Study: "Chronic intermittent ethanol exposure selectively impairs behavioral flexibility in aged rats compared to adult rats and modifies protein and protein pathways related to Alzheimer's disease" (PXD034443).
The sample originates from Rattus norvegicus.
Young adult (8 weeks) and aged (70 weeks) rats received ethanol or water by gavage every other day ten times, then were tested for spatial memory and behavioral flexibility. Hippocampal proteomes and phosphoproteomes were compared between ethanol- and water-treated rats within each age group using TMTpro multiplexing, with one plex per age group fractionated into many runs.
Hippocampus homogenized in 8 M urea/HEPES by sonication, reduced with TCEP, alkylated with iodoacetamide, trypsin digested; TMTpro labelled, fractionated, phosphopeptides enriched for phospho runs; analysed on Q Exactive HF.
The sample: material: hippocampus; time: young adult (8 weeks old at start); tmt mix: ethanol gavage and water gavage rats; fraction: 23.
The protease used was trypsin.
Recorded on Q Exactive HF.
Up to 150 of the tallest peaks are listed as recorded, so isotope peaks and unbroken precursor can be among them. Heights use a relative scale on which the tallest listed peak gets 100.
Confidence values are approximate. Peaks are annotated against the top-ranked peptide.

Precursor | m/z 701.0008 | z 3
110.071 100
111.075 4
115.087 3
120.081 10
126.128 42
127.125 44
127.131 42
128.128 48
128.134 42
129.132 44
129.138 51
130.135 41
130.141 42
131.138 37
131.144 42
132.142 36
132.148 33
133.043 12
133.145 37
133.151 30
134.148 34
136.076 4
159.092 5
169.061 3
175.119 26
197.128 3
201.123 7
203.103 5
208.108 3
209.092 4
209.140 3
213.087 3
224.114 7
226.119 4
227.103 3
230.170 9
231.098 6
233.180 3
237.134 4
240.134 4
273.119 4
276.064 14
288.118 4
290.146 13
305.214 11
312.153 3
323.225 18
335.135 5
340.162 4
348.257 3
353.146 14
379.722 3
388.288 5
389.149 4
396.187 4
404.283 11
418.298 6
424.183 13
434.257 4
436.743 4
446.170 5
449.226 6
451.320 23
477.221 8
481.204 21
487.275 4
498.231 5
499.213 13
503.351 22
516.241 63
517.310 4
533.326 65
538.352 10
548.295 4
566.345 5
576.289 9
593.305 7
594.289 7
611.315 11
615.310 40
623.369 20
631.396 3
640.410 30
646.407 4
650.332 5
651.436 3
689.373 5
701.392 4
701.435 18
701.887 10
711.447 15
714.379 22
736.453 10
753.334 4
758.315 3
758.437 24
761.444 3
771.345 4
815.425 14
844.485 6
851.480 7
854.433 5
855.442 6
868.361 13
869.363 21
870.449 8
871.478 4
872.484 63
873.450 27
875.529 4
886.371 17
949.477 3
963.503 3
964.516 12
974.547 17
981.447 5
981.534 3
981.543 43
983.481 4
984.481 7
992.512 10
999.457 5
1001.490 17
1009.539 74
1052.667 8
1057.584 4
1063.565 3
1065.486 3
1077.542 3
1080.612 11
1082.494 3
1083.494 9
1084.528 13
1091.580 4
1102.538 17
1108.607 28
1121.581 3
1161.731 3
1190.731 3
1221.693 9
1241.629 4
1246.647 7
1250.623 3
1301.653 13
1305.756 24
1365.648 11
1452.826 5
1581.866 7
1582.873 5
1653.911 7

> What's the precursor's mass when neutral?
With 1.00728 as the proton mass, (m/z − 1.00728) × 3 = 2099.981 Da.

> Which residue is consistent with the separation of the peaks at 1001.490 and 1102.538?
Delta = 101.048; match: threonine (T) (residue mass 101.048).

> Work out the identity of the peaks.
m/z 126.128: reporter ion
m/z 127.125: reporter ion
m/z 127.131: reporter ion
m/z 128.128: reporter ion
m/z 128.134: reporter ion
m/z 129.132: reporter ion
m/z 129.138: reporter ion
m/z 130.135: reporter ion
m/z 130.141: reporter ion
m/z 131.138: reporter ion
m/z 131.144: reporter ion
m/z 132.142: reporter ion
m/z 132.148: reporter ion
m/z 133.043: imm(C(cam))
m/z 133.145: reporter ion
m/z 133.151: reporter ion
m/z 134.148: reporter ion
m/z 175.119: y1
m/z 208.108: b2-H2O
m/z 209.092: b2-NH3
m/z 226.119: b2
m/z 273.119: y2-NH3
m/z 288.118: int. TEG
m/z 290.146: y2
m/z 353.146: b4-NH3
m/z 389.149: int. LC[Carbamidomethyl]D
m/z 424.183: b5-NH3
m/z 446.170: int. GLC[Carbamidomethyl]D
m/z 481.204: b6-NH3
m/z 498.231: b6
m/z 499.213: y4-NH3
m/z 516.241: y4
m/z 593.305: b7-H2O
m/z 594.289: b7-NH3
m/z 611.315: b7
m/z 615.310: y5
m/z 714.379: y6
m/z 753.334: b8-H2O
m/z 771.345: b8
m/z 815.425: y7
m/z 854.433: y8-H2O
m/z 868.361: b9-H2O
m/z 886.371: b9
m/z 981.447: b10-H2O
m/z 983.481: y9-H2O
m/z 999.457: b10
m/z 1001.490: y9
m/z 1082.494: b11-H2O
m/z 1084.528: y10-H2O
m/z 1102.538: y10

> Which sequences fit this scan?
QPSGAGLC[Carbamidomethyl]DITEGTVVPEDR [99%]

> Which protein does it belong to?
Syntaxin-binding protein 5 (Stxbp5, Q9WU70), residues 691 to 710.

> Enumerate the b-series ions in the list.
b2, b6, b7, b8, b9 and b10.